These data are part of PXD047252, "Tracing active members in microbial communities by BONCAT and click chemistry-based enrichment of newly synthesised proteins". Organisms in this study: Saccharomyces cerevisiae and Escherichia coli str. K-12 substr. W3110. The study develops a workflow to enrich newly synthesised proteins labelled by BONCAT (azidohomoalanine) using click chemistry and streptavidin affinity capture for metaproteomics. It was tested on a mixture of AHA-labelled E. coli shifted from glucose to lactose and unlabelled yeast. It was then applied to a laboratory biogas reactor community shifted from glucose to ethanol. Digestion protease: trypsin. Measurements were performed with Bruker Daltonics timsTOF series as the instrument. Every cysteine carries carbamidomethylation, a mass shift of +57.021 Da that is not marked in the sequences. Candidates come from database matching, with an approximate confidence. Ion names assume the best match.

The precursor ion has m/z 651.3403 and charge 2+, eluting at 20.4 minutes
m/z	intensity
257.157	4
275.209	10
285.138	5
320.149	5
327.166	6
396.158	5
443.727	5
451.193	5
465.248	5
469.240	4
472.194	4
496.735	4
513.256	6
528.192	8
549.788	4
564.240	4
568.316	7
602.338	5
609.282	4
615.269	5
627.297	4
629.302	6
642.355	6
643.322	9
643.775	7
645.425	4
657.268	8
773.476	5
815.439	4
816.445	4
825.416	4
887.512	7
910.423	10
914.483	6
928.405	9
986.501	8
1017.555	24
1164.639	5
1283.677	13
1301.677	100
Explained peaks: y(2) = 275.209; y(6) = 645.425; y(7) = 773.476; y(9) = 1017.555; y(10) = 1164.639; b(2) = 285.138; b(5) = 657.268; b(8) = 928.405; b(8)-H2O = 910.423
Best hit: HFEDQLASVKK
P(correct): 0.99
Also possible: none
Elemental formula: C58H92N16O18
Calculated monoisotopic mass: 1300.6776 Da
Precursor error: -8.8 ppm
Explained intensity: 23%
From protein: Isocitrate lyase (aceA, P0A9G6)
Protein's organism: Escherichia coli
Precursor neutral mass: 1300.666 Da
Termini: one end was not made by the enzyme
Stretches of unproven order: E3-D4, L6-S8